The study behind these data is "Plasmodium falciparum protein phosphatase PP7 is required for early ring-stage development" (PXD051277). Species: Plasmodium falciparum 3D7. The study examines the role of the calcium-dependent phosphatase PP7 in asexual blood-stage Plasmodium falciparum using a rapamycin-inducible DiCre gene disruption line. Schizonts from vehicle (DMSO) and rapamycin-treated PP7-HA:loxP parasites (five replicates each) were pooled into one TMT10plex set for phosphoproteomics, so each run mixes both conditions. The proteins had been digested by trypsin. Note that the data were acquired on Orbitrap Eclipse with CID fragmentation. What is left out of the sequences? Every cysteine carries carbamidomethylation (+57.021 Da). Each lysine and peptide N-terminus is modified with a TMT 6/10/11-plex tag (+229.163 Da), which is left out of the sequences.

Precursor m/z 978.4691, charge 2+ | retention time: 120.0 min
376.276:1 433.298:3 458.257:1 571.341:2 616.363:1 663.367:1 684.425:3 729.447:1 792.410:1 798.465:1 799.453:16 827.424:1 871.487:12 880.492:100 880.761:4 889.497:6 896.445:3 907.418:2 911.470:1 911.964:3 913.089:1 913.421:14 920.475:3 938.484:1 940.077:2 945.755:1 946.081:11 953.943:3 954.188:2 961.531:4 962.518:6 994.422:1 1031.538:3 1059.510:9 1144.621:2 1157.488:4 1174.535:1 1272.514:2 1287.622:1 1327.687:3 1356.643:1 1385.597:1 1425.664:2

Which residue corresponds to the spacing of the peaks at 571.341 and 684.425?
Gap 113.084: leucine or isoleucine (L/I), residue mass 113.084.

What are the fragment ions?
y1: 376.28
y2: 433.30
b2: 458.26
b3: 571.34
y4-H3PO4: 616.36
b4: 684.43
y5-H3PO4: 729.45
b5: 799.45
y5: 827.42
y6-H3PO4: 896.45
b6: 962.52
y6: 994.42
b7-H3PO4: 1031.54
y7-H3PO4: 1059.51
b8-H3PO4: 1144.62
y7: 1157.49
y8-H3PO4: 1174.54
y8: 1272.51
y9-H3PO4: 1287.62
b9: 1356.64
y9: 1385.60
b10-H3PO4: 1425.66

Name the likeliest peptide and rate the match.
1. NNILDYS(+79.97)LNS(+79.97)GK [near certain, 99%]

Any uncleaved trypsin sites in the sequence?
The peptide contains none.

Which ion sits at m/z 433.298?
You are looking at y2 at m/z 433.298, which corresponds to the last 2 residues (GK), charge 1+.

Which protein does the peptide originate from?
Malaria antigen (PF3D7_1325400, Q8IE65), residues 1017 to 1028.

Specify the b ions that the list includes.
b2, b3, b4, b5, b6 and b9.